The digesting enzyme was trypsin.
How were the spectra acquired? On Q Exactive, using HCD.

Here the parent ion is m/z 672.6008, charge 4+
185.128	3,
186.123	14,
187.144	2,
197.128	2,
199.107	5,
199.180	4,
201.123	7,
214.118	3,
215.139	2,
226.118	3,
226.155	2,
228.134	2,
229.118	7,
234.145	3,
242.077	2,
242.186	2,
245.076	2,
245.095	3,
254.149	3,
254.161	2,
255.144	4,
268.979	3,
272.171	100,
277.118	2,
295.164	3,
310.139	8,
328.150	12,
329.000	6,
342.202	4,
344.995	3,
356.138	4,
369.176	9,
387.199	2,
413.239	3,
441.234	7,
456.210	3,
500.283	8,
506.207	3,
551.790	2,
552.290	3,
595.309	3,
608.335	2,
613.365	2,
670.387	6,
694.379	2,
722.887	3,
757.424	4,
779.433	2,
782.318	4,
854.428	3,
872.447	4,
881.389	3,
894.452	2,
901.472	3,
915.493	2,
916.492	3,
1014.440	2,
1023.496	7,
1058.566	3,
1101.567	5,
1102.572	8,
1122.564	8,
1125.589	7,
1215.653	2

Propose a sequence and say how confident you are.
KIPM[+15.9949]FNFEVPTELPGVDSGILDPR - 99%

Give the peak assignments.
ion	m/z
y2+ +PR	272.171
y3+ +D	387.199
y4+ +L	500.283
y5+ +I	613.365
y6+ +G	670.387
y7+ +S	757.424
y8+ +D	872.447
y11+ +PGV	1125.589
y20++	1101.567
b2+ +KI	242.186
b7+	894.452
b8+ +E	1023.496
b9+ +V	1122.564
y2-H2O+	254.161
y2-NH3+	255.144
y8-H2O+	854.428
b9-CH4SO+	1058.566
internal-VP	197.128
internal-PT	199.107
internal-EV-CO	201.123
internal-EV	229.118
internal-PM[+15.9949]	245.095
internal-PGV	254.149
internal-FE	277.118
internal-PTE-H2O	310.139
internal-PTE	328.150
internal-ILD	342.202
internal-PGVD	369.176
internal-PTEL	441.234
internal-PGVDS	456.210
internal-PM[+15.9949]FN	506.207
internal-PTELPG	595.309
internal-PM[+15.9949]FNFE	782.318

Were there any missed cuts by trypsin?
The peptide has 1, after K1.

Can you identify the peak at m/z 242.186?
The ion b2+ accounts for m/z 242.186: the first 2 residues (KI), charge 1+.

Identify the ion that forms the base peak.
The ion y2+ gives the peak at m/z 272.171; it corresponds to the last 2 residues (PR), charge 1+.